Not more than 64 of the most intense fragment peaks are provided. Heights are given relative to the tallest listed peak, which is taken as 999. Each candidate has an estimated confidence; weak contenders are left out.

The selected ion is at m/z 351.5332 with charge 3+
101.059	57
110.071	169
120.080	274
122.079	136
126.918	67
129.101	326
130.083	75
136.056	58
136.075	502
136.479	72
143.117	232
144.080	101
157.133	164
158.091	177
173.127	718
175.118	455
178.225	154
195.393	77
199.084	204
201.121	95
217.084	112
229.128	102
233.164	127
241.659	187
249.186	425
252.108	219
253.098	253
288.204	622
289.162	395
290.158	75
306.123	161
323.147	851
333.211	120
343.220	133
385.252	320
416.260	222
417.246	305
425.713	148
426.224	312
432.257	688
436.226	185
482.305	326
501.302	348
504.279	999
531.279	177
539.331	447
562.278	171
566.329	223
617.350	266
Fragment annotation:
m/z 504.279: y4
m/z 323.147: b3
m/z 288.204: y2
m/z 175.118: y1
m/z 417.246: y3
m/z 617.350: y5
m/z 436.226: b4
m/z 158.091: a2
m/z 110.071: immonium H
m/z 306.123: b3-NH3
Best match: ANHIISEIR - high
Elemental formula: C45H77N15O14
Precursor error: +0.3 ppm
Cleavages seen: 6 of 8
Source protein: dynamin GTPase (Drp1, Q8IHG0)
Protein positions: 722-730

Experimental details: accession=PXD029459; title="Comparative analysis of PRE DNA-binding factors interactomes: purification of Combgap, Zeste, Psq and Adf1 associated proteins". The sample material stems from Drosophila melanogaster. For digestion, trypsin was used. The instrument used was Orbitrap Fusion Lumos.